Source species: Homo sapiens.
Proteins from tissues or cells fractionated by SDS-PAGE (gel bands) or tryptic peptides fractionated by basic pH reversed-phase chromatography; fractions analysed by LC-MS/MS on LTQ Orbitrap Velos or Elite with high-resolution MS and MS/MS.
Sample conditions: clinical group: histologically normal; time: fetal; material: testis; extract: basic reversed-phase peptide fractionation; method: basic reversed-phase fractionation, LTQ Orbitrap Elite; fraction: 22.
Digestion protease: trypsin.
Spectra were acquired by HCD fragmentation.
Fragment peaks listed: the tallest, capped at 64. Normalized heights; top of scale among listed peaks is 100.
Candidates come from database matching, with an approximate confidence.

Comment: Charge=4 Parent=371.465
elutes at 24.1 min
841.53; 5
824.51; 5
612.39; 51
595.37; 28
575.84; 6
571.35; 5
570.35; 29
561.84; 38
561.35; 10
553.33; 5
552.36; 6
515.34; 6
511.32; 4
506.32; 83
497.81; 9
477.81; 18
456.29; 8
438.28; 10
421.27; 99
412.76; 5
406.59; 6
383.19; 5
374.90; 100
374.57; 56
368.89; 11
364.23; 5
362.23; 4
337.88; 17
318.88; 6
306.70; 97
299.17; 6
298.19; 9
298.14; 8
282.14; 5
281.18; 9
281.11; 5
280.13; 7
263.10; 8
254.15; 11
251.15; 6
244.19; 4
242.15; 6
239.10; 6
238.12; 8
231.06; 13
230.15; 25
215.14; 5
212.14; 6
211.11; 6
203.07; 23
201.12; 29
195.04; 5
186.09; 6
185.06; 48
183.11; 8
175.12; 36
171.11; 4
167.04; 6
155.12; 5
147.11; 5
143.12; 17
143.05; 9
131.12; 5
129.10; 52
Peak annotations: [(143.12, "GI-CO internal"), (171.11, "GI internal"), (175.12, "y1"), (186.09, "QG internal"), (203.07, "a2"), (212.14, "TK-H2O internal"), (215.14, "IT internal"), (230.15, "TK internal"), (231.06, "b2"), (242.15, "IQ internal"), (281.18, "y7+++"), (298.19, "y5-NH3++"), (299.17, "IQG internal"), (306.70, "y5++"), (318.88, "y8+++"), (337.88, "y9+++"), (362.23, "y6-NH3++"), (412.76, "y7-NH3++"), (421.27, "y7++"), (438.28, "PAIR internal"), (477.81, "y8++"), (497.81, "y9-NH3++"), (506.32, "y9++"), (515.34, "y4"), (561.35, "y10-H2O++"), (561.84, "y10-NH3++"), (570.35, "y10++"), (595.37, "y5-NH3"), (612.39, "y5"), (824.51, "y7-NH3"), (841.53, "y7")]
Best hit: DN(+0.98)IQGITKPAIRR
Estimated probability: 0.99
Competing matches: none
Formula: C63H111N21O20 | Matched intensity: 60% | Backbone bonds with an ion: 8 of 12 | Organism: Homo sapiens | Neutral mass: 1481.831 Da | Order not shown by the fragments: D1-N2, T7-K8, A10-R12